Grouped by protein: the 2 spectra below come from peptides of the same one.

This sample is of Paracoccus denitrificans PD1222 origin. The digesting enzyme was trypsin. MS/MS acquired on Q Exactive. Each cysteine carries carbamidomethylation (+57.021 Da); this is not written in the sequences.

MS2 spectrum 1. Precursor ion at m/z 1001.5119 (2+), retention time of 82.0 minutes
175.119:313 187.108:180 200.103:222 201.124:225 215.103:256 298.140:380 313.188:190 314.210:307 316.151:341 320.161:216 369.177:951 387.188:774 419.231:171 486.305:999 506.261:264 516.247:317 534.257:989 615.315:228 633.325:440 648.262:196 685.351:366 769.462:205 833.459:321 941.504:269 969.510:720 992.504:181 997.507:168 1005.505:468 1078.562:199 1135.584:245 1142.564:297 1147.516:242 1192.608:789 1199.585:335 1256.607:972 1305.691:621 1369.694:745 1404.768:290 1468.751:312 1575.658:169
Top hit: DVTAFVLGGHGDTM[Oxidation]VPLTR - near certain, 99%
Fragment assignments:
- 175.119: y1 +R
- 486.305: y4 +PLT
- 833.459: y7 +TM[Oxidation]V
- 1005.505: y9 +GD
- 1142.564: y10 +H
- 1199.585: y11 +G
- 1256.607: y12 +G
- 1369.694: y13 +L
- 685.351: y13++
- 1468.751: y14 +V
- 215.103: b2 +DV
- 316.151: b3 +T
- 387.188: b4 +A
- 534.257: b5 +F
- 633.325: b6 +V
- 997.507: b10
- 769.462: y7-CH4SO
- 941.504: y9-CH4SO
- 1078.562: y10-CH4SO
- 1135.584: y11-CH4SO
- 1192.608: y12-CH4SO
- 1305.691: y13-CH4SO
- 1404.768: y14-CH4SO
- 298.140: b3-H2O
- 369.177: b4-H2O
- 516.247: b5-H2O
- 615.315: b6-H2O
- 187.108: a2
- 506.261: a5
- 969.510: precursor-CH4SO++
- 992.504: precursor-H2O++
- 201.124: internal VT
- 320.161: internal TAF
- 419.231: internal VTAF

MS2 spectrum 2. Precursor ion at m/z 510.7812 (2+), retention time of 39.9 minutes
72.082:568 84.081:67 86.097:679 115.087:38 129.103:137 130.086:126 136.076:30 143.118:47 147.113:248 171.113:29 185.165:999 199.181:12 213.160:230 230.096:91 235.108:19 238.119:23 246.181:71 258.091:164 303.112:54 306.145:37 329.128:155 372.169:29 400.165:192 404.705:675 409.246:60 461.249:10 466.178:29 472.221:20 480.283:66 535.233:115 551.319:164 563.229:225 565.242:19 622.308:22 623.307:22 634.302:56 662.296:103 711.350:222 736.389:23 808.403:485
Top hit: VLPCAAYVK - near certain, 99%
Fragment assignments:
- 147.113: y1 +K
- 246.181: y2 +V
- 409.246: y3 +Y
- 480.283: y4 +A
- 551.319: y5 +A
- 711.350: y6 +C
- 808.403: y7 +P
- 404.705: y7++
- 461.249: y8++ +L
- 213.160: b2 +VL
- 129.103: y1-H2O
- 130.086: y1-NH3
- 185.165: a2
- 230.096: internal PC-CO
- 235.108: internal AY
- 258.091: internal PC
- 303.112: internal CAA
- 306.145: internal AAY
- 329.128: internal PCA
- 400.165: internal PCAA
- 466.178: internal CAAY
- 563.229: internal PCAAY
- 662.296: internal PCAAYV
- 72.082: immonium V
- 84.081: immonium K-NH3
- 86.097: immonium L/I
- 136.076: immonium Y

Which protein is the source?
Malate dehydrogenase (mdh, A1AZH9).

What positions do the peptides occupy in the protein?
DVTAFVLGGHGDTMVPLTR (167-185), VLPCAAYVK (253-261).

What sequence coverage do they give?
28 of 320 residues; coverage 9%.